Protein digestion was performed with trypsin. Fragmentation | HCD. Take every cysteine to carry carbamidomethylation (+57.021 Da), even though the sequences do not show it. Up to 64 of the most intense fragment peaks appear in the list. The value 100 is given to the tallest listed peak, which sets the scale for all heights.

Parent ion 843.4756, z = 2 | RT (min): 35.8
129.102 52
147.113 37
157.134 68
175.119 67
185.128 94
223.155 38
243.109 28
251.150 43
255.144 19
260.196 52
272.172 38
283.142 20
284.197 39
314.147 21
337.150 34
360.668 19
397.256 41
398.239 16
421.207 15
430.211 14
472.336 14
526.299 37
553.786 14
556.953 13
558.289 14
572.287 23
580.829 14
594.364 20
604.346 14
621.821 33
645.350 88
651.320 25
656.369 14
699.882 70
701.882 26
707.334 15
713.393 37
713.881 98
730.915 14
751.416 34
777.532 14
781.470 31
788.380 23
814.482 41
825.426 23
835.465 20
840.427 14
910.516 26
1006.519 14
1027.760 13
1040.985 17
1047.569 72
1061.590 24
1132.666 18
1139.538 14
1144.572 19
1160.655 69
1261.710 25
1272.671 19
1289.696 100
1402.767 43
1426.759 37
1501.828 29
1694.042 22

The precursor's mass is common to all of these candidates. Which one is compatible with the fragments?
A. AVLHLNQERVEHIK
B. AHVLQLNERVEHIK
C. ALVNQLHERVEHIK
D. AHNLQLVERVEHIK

C. Series b and y, matched ions: 16 for A, 13 for B, 21 for C and 13 for D.

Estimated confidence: confident
Peak labels: b11 at 1289.696; b12++ at 713.881; b2 at 185.128; b11++ at 645.350; y8 at 1047.569; b10 at 1160.655; a2 at 157.134; y2 at 260.196; y1-H2O at 129.102; internal LH at 251.150; y11 at 1402.767; y3 at 397.256; b3 at 284.197; internal LH-CO at 223.155; b12 at 1426.759; b5 at 526.299; y1 at 147.113; y12++ at 751.416; y6 at 781.470; y12 at 1501.828; internal NQ at 243.109; y11++ at 701.882; y7 at 910.516; b9 at 1061.590; b11-NH3 at 1272.671; a10 at 1132.666; b4 at 398.239; b10++ at 580.829